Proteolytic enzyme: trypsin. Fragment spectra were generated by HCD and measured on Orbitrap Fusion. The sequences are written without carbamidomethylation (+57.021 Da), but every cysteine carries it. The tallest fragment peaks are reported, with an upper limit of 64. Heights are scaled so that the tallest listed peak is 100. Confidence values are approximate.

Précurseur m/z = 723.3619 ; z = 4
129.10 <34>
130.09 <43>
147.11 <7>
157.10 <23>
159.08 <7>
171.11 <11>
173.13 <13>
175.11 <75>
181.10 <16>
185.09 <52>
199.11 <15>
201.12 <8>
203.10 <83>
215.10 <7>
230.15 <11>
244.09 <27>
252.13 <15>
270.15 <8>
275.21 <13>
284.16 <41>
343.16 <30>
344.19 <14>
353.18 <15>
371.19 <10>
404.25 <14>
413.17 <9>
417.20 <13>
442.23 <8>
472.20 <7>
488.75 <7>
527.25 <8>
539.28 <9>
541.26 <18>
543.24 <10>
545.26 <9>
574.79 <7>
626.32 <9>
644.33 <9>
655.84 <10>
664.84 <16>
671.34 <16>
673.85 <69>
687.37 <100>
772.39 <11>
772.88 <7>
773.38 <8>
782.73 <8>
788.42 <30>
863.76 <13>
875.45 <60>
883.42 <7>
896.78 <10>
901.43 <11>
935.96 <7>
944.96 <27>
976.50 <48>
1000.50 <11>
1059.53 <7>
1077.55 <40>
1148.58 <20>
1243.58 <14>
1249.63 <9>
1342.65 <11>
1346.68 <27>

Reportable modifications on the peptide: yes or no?
Nope.

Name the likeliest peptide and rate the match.
* TTVDQVETKPESGATPTATTSTPADEKK (firm)

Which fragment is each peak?
y6 687.37 | b2 203.10 | a2 175.11 | y13^2 673.85 | y8 875.45 | b2-H2O 185.09 | y9 976.50 | y1-NH3 130.09 | b3-H2O 284.16 | y10 1077.55 | y1-H2O 129.10 | y7 788.42 | int. VDQ 343.16 | int. DQ 244.09 | y19^2 944.96 | y13 1346.68 | y11 1148.58 | int. PADEK 541.26 | y13-H2O^2 664.84 | int. TP-H2O 181.10 | int. TP 199.11 | int. ATP-H2O 252.13 | y6^2 344.19 | y3 404.25 | y25^3 863.76 | b4 417.20 | int. TV-CO 173.13 | y2 275.21 | int. TP-CO 171.11 | y20-NH3^2 1000.50 | int. TK 230.15 | y26^3 896.78 | int. PESGAT 543.24 | int. ATPT 371.19 | y10^2 539.28 | y12 1249.63 | b5 545.26 | b6 644.33 | int. PADE 413.17 | b6-H2O 626.32 | b5-H2O 527.25 | int. VDQV 442.23 | y23^3 782.73 | int. ATP 270.15 | int. TV 201.12 | b15^2 13C 773.38 | y19-H2O^2 935.96 | int. DQVE 472.20 | y21^2 1059.53 | int. VD 215.10 | y9^2 488.75 | y11^2 574.79 | y1 147.11 | b15^2 772.88

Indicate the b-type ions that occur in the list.
b2, b4, b5, b6 and b15.

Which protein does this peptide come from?
Sec-independent protein translocase protein TatA (tatA, A0AA86DXB0, Sulfurospirillum multivorans), residues 51 to 78.

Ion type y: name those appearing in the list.
y1, y2, y3, y6, y7, y8, y9, y10, y11, y12, y13, y19, y21, y23, y25 and y26.